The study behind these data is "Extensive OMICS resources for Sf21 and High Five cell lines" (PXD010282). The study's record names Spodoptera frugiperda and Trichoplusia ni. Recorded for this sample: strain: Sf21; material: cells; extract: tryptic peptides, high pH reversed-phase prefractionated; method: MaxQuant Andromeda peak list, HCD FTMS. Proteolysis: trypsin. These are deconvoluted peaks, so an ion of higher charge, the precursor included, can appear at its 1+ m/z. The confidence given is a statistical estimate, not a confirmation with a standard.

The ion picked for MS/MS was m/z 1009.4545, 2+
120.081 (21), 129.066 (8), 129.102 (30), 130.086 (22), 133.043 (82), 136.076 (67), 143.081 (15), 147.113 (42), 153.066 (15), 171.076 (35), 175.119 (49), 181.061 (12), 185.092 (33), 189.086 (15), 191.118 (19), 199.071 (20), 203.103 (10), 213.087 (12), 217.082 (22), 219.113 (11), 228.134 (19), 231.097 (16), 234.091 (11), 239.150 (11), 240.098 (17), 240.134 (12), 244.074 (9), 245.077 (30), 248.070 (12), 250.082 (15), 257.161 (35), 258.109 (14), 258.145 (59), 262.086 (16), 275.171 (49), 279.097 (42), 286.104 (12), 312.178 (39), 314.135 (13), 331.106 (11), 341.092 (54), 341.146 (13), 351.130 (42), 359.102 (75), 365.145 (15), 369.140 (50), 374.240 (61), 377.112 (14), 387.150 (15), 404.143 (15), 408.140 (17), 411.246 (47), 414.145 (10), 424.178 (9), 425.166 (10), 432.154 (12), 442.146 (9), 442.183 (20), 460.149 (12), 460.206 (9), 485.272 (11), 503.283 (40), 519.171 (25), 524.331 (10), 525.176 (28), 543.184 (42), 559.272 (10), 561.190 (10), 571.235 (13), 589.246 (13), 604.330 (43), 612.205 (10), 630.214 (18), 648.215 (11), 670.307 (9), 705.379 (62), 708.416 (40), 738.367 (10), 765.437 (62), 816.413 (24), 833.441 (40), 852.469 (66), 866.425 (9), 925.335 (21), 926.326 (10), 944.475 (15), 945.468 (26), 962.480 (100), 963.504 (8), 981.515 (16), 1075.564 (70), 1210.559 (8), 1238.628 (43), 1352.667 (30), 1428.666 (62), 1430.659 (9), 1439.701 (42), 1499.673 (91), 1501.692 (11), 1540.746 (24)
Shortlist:
- ESC(cam)TTSNYIEQTTEVQK (0.99)
Modifications: carbamidomethylation on C3
Calculated monoisotopic mass: 2016.8946 Da
Precursor error: -0.1 ppm
Matched intensity: 45%
Bond coverage: 15 of 16
Precursor neutral mass: 2016.894 Da
Fragment annotation:
- y8, 962.480
- immonium C(cam), 133.043
- b3-18, 359.102
- y9, 1075.564
- immonium Y, 136.076
- y6, 705.379
- y3, 374.240
- y2-17, 258.145
- y2, 275.171
- y5, 604.330
- y10, 1238.628
- y12, 1439.701
- y1, 147.113
- y4, 503.283
- y7, 833.441
- y2-18, 257.161
- y11, 1352.667
- y1-18, 129.102
- y13, 1540.746
- y7-17, 816.413
- y1-17, 130.086
- b2, 217.082
- b8-18, 925.335
- b2-18, 199.071
- y8-18, 944.475
- a2, 189.086
- int(SNY), 365.145
- b3, 377.112
- b4-18, 460.149
- y4-18, 485.272
- b8-17, 926.326
- int(EQTT), 460.206